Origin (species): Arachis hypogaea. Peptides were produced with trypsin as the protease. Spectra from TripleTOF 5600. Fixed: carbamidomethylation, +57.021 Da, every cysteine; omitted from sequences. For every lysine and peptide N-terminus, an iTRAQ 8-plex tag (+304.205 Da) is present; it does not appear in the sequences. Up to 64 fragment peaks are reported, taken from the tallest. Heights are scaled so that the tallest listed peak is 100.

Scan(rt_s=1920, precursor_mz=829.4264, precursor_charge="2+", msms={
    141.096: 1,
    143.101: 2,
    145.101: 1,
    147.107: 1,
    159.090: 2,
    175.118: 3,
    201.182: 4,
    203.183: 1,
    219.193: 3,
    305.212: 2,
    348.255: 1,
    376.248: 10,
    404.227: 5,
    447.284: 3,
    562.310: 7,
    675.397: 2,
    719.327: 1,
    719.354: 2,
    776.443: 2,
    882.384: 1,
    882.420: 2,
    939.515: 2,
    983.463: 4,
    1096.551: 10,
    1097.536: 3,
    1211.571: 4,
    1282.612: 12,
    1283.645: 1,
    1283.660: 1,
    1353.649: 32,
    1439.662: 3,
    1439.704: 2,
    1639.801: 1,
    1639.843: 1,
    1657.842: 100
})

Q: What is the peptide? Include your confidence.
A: AADLTYWESAAR
Chance of being right: 0.99
Other possibilities: nothing close

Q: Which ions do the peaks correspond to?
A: 175.118: y1 | 404.227: y4 | 719.354: y6 | 882.420: y7 | 983.463: y8 | 1096.551: y9 | 1211.571: y10 | 1282.612: y11 | 376.248: b1 | 447.284: b2 | 562.310: b3 | 675.397: b4 | 776.443: b5 | 939.515: b6 | 348.255: a1 | 1657.842: precursor | 159.090: immonium W | 305.212: cleaved tag

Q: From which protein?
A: UDP-glucose 6-dehydrogenase (Ahy_B01g056707, A0A445AZC5), residues 149 to 160; it is shared, with other genes numbering 6.

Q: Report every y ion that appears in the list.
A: y1, y4, y6, y7, y8, y9, y10 and y11.

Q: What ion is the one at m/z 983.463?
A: Peak m/z 983.463 -> y8: the last 8 residues (TYWESAAR), charge 1+.

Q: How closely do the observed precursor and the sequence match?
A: Against the calculated m/z of 829.4280, the error is -1.9 ppm.